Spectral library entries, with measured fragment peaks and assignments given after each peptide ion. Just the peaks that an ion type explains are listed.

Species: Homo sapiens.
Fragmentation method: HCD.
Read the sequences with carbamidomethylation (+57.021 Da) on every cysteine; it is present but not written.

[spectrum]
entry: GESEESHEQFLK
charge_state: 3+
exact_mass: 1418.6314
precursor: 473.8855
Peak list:
* 102.055:37 [E immonium]
* 110.072:23 [H immonium]
* 120.081:36 [F immonium]
* 129.102:49 [y1-H2O]
* 130.086:24 [y1-NH3]
* 147.113:51 [y1]
* 159.076:100 [a2]
* 187.072:65 [b2]
* 189.087:18 [internal-ES-CO]
* 199.071:14 [internal-ES-H2O]
* 217.082:50 [internal-ES]
* 260.197:13 [y2]
* 346.124:8 [internal-ESE]
* 401.218:9 [y6++]
* 407.266:7 [y3]
* 444.733:27 [y7++]
* 500.247:15 [y8-H2O++]
* 509.253:17 [y8++]
* 535.324:9 [y4]
* 564.770:19 [y9-H2O++]
* 565.262:20 [y9-NH3++]
* 573.771:9 [y9++]
* 608.286:10 [y10-H2O++]
* 617.291:95 [y10++]
* 664.369:19 [y5]
* 673.308:12 [y11-NH3++]
* 801.426:14 [y6]
* 888.462:16 [y7]
* 1017.501:17 [y8]
Conf.: very high

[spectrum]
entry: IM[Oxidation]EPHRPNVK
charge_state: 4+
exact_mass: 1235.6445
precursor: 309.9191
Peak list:
* 110.072:3 [H immonium]
* 129.103:24 [y1-H2O]
* 130.087:14 [y1-NH3]
* 147.113:15 [y1]
* 197.128:4 [b2-CH4SO]
* 212.104:4 [internal-PN]
* 246.183:4 [y2]
* 249.090:8 [internal-M[Oxidation]E-CO]
* 259.075:5 [internal-M[Oxidation]E-H2O]
* 261.128:8 [b2]
* 277.086:6 [internal-M[Oxidation]E]
* 283.168:30 [y7+++]
* 293.920:6 [p-CH4SO++++]
* 294.169:5 [internal-HR]
* 307.194:18 [y5++]
* 367.209:5 [y6-NH3++]
* 375.194:4 [y9+++]
* 375.530:4 [y9+++ isotope]
* 375.723:50 [y6++]
* 391.224:4 [internal-PHR]
* 415.740:4 [y7-NH3++]
* 424.249:100 [y7++]
* 457.279:18 [y4]
* 479.764:17 [y8-H2O++]
* 602.320:12 [internal-PHRPN]
* 613.381:7 [y5]
* 701.382:6 [internal-PHRPNV]
* 750.438:5 [y6]
Conf.: very high